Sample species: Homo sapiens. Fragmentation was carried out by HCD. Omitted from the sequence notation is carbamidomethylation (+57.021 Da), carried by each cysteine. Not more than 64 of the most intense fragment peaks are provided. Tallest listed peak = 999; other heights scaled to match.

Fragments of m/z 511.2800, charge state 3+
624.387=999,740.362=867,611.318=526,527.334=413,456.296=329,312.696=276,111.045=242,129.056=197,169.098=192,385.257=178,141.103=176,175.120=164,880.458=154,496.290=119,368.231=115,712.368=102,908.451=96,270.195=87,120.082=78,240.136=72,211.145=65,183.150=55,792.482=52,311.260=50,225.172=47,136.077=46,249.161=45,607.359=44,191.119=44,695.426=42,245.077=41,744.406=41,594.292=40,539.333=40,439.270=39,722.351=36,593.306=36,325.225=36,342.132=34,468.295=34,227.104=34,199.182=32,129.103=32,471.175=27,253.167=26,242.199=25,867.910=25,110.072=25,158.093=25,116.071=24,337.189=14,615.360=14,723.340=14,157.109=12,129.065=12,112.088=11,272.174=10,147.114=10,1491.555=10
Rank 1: RLPEDEPAPAAPLR (confidence 99%)
Mods: none; Elemental formula: C67H110N20O21; Error: +1.8 ppm; Matched intensity: 84%; Precursor neutral mass: 1530.818 Da; Stretches of unproven order: R1-L2, P3-E4, P12-L13
Fragment ions:
624.387=999 <y_6+>,740.362=867 <b_6+>,611.318=526 <b_5+>,527.334=413 <y_5+>,456.296=329 <y_4+>,312.696=276 <y_6++>,111.045=242 <?>,129.056=197 <?>,169.098=192 <internal PA>,385.257=178 <y_3+>,141.103=176 <internal PA-CO>,175.120=164 <y_1+>,880.458=154 <a_8+>,496.290=119 <b_4+>,368.231=115 <y_3-NH3+>,712.368=102 <a_6+>,908.451=96 <b_8+>,270.195=87 <b_2+>,120.082=78 <?>,240.136=72 <b_4-NH3++>,211.145=65 <internal LP>,183.150=55 <internal LP-CO>,792.482=52 <y_8+>,311.260=50 <?>,225.172=47 <?>,136.077=46 <?>,249.161=45 <?>,607.359=44 <y_6-NH3+>,191.119=44 <?>,695.426=42 <y_7+>,245.077=41 <internal ED>,744.406=41 <?>,594.292=40 <b_5-NH3+>,539.333=40 <?>,439.270=39 <y_4-NH3+>,722.351=36 <b_6-H2O+>,593.306=36 <b_5-H2O+>,325.225=36 <?>,342.132=34 <internal PED>,468.295=34 <a_4+>,227.104=34 <internal PE>,199.182=32 <?>,129.103=32 <?>,471.175=27 <internal PEDE>,253.167=26 <b_2-NH3+>,242.199=25 <a_2+>,867.910=25 <?>,110.072=25 <?>,158.093=25 <y_1-NH3+>,116.071=24 <?>,337.189=14 <internal PAPA>,615.360=14 <?>,723.340=14 <b_6-NH3+>,157.109=12 <y_1-H2O+>,129.065=12 <?>,112.088=11 <immonium R-NH3>,272.174=10 <?>,147.114=10 <?>,1491.555=10 <?>